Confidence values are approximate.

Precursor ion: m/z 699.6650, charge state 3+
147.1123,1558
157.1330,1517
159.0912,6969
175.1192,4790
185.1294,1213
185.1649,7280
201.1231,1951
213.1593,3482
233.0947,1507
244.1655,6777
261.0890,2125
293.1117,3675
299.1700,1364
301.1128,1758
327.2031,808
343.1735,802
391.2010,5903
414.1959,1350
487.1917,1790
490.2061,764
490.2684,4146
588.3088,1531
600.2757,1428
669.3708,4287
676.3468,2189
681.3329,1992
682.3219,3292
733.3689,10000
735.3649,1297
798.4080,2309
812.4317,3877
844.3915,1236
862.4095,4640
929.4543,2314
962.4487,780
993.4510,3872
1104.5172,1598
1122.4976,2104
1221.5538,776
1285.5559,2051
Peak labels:
147.1123  y1
159.0912  imm W
185.1649  a2
213.1593  b2
233.0947  internal EM-CO
244.1655  y2
261.0890  internal EM
293.1117  internal YE
299.1700  internal GQI
301.1128  internal DGQ
327.2031  y3-CH4SO
343.1735  internal GWV
391.2010  y3
414.1959  internal DGQI
487.1917  internal WDGQ
490.2684  y4
669.3708  y6-CH4SO
676.3468  y5
681.3329  b6-H2O
682.3219  b6-NH3
733.3689  y6
798.4080  y7-CH4SO
812.4317  b7
844.3915  y7-H2O
862.4095  y7
929.4543  y8-CH4SO
993.4510  y8
1122.4976  y9
1221.5538  y10-CH4SO
1285.5559  y10
Peptide matches:
1) IVWDGQIYEMEGWVM[+15.9949]PK: high
Protein match: Extracellular solute-binding protein, family 1 (Pden_2152, A1B400)
Location: 254-270

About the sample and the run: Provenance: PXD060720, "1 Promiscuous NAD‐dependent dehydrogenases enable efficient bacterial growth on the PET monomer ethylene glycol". This sample is of Paracoccus denitrificans SD1 origin. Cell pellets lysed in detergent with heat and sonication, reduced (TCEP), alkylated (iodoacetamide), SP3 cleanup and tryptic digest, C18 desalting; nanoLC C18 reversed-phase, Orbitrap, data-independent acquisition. Digestion of the proteins employed trypsin. Note that the data were acquired on Orbitrap Exploris 480 with HCD fragmentation.